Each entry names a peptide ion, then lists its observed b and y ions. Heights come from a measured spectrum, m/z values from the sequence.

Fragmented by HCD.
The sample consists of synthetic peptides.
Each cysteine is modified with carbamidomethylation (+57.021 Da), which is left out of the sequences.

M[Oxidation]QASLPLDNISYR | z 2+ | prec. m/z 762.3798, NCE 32
175.119, 3 y1 / 276.101, 27 b2 / 338.182, 2 y2 / 347.138, 26 b3 / 425.214, 4 y3 /
434.170, 8 b4 / 489.256, 4 y8++ / 538.298, 2 y4 / 547.254, 1 b5 / 652.341, 18 y5 /
767.368, 5 y6 / 880.452, 3 y7 / 977.505, 100 y8 / 1090.589, 14 y9 / 1177.621, 30 y10 /
1248.658, 25 y11 / 1376.717, 2 y12

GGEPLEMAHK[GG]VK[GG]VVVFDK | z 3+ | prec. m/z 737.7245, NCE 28
115.050, 15 b2 / 147.113, 22 y1 / 244.093, 14 b3 / 262.140, 7 y2 / 341.146, 3 b4 /
409.208, 14 y3 / 454.230, 6 b5 / 508.277, 12 y4 / 583.272, 4 b6 / 607.345, 7 y5 /
645.382, 7 y9++ / 706.413, 12 y6 / 713.912, 10 y10++ / 749.430, 11 y11++ / 753.380, 3 b12++ /
814.951, 21 y12++ / 852.448, 3 b14++ / 879.472, 42 y13++ / 936.014, 28 y14++ / 948.551, 11 y7 /
984.540, 100 y15++ / 1047.620, 4 y8 / 1049.062, 4 y16++

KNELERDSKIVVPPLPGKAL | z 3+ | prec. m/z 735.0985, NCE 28
132.102, 3 y1 / 203.139, 3 y2 / 243.140, 1 b4++ / 331.234, 2 y3 / 348.226, 2 y7++ /
396.753, 47 y8++ / 485.308, 31 y5 / 550.788, 13 b9++ / 607.330, 18 b10++ / 656.865, 37 b11++ /
695.445, 11 y7 / 706.399, 100 b12++ / 754.925, 9 b13++ / 792.498, 85 y8 / 803.452, 2 b14++ /
859.994, 43 b15++ / 885.442, 6 b7 / 891.566, 6 y9 / 937.031, 4 b17++ / 972.474, 3 b8 /
990.635, 3 y10 / 1038.097, 3 y19++ / 1100.569, 2 b9 / 1312.722, 2 b11 / 1411.790, 5 b12

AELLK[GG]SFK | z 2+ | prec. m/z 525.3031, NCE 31
147.113, 14 y1 / 201.087, 75 b2 / 294.181, 10 y2 / 314.171, 26 b3 / 368.721, 4 y5++ /
381.213, 31 y3 / 425.263, 14 y6++ / 427.255, 2 b4 / 489.785, 2 y7++ / 623.351, 69 y4 /
669.393, 3 b5 / 736.435, 71 y5 / 849.519, 100 y6 / 978.562, 6 y7

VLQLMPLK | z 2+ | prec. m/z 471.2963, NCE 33
147.113, 70 y1 / 213.160, 22 b2 / 260.197, 14 y2 / 357.250, 100 y3 / 488.290, 26 y4 /
601.374, 31 y5 / 729.433, 35 y6 / 842.517, 16 y7

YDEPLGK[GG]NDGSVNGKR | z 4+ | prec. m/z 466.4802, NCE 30
175.119, 18 y1 / 237.643, 8 y4++ / 279.098, 63 b2 / 287.177, 12 y5++ / 303.214, 4 y2 /
330.693, 9 y6++ / 359.204, 33 y7++ / 360.235, 23 y3 / 396.874, 17 y10+++ / 408.140, 19 b3 /
415.881, 7 y11+++ / 416.717, 26 y8++ / 453.576, 5 y12+++ / 473.739, 43 y9++ / 474.278, 69 y4 /
485.927, 100 y13+++ / 505.193, 15 b4 / 573.347, 28 y5 / 594.808, 29 y10++ / 618.277, 8 b5 /
623.318, 67 y11++ / 660.379, 17 y6 / 679.860, 30 y12++ / 717.400, 30 y7 / 728.387, 75 y13++ /
832.427, 14 y8 / 946.470, 14 y9

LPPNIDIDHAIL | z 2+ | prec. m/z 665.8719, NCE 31
132.102, 3 y1 / 211.144, 51 b2 / 245.186, 8 y2 / 308.197, 2 b3 / 422.240, 2 b4 /
453.282, 7 y4 / 508.264, 20 b9++ / 543.783, 78 b10++ / 560.803, 10 y10++ / 568.309, 5 y5 /
600.325, 13 b11++ / 609.330, 100 y11++ / 650.351, 5 b6 / 681.393, 3 y6 / 796.420, 6 y7 /
878.462, 6 b8 / 909.504, 2 y8 / 1023.547, 7 y9 / 1120.600, 88 y10

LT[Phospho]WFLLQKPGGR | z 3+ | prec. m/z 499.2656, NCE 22
193.611, 5 y4++ / 257.658, 4 y5++ / 289.162, 1 y3 / 295.105, 18 b2 / 321.688, 3 y6++ /
378.230, 10 y7++ / 386.215, 35 y4 / 434.772, 12 y8++ / 481.185, 3 b3 / 508.306, 44 y9++ /
514.310, 8 y5 / 601.346, 100 y10++ / 628.253, 2 b4 / 642.368, 7 y6 / 691.853, 22 y11++ /
755.452, 3 y7 / 868.536, 2 y8 / 982.480, 1 b7

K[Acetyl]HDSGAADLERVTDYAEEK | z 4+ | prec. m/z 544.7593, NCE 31
147.113, 13 y1 / 276.155, 14 y2 / 284.130, 3 b5++ / 308.172, 11 b2 / 319.648, 7 b6++ /
320.153, 3 y5++ / 355.167, 1 b7++ / 405.198, 6 y3 / 412.680, 4 b8++ / 423.199, 4 b3 /
476.235, 12 y4 / 510.231, 2 b4 / 555.775, 8 y9++ / 556.269, 1 y15+++ / 567.252, 35 b5 /
611.794, 3 b11++ / 620.296, 43 y10++ / 638.289, 67 b6 / 639.298, 28 y5 / 676.838, 61 y11++ /
709.326, 11 b7 / 734.352, 100 y12++ / 754.325, 7 y6 / 769.366, 10 b14++ / 769.870, 46 y13++ /
805.389, 10 y14++ / 824.353, 15 b8 / 850.897, 1 b15++ / 855.373, 4 y7 / 877.416, 2 y16++

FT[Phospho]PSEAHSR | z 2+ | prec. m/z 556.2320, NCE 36
175.119, 13 y1 / 262.151, 12 y2 / 329.090, 8 b2 / 343.664, 5 y6++ / 392.191, 42 y7++ /
399.210, 19 y3 / 470.247, 37 y4 / 599.290, 33 y5 / 686.322, 100 y6 / 783.374, 97 y7

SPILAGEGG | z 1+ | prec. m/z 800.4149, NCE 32
185.092, 16 b2 / 298.176, 100 b3 / 319.125, 8 y4 / 390.162, 7 y5 / 411.260, 57 b4 /
482.297, 33 b5 / 503.246, 14 y6 / 539.319, 9 b6 / 668.361, 9 b7